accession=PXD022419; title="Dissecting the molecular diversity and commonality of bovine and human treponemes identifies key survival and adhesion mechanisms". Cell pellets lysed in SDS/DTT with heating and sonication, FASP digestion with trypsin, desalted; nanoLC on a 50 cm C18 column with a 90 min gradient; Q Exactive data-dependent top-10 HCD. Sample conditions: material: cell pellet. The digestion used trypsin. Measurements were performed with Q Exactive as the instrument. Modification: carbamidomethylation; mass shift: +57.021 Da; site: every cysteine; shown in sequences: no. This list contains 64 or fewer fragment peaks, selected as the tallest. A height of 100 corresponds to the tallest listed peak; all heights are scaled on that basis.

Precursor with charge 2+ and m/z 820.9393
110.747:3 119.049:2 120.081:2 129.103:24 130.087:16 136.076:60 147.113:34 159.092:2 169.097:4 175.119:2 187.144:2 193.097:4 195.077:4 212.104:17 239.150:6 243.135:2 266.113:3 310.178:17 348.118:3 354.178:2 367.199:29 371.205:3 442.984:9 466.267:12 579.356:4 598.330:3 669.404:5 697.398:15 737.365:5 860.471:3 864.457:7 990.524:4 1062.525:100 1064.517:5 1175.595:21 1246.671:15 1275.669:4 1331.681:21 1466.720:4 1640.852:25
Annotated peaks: 147.113 y1 +K, 310.178 y2 +Y, 367.199 y3 +G, 466.267 y4 +V, 579.356 y5 +I, 371.205 b3 +VRD, 598.330 b5 +LN, 697.398 b6 +V, 860.471 b7 +Y, 1062.525 b9 +SD, 1175.595 b10 +I, 1331.681 b12 +VG, 129.103 y1-H2O, 130.087 y1-NH3, 239.150 b2-NH3, 354.178 b3-NH3, 669.404 a6, 136.076 imm(Y)
What it could be: {"VRDLNVYSDIVGYK": "99%"}
Calculated monoisotopic mass: 1639.8570 Da; Precursor mass error: +4.3 ppm; Backbone bonds with an ion: 9 of 13; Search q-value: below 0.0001; Precursor neutral mass: 1639.864 Da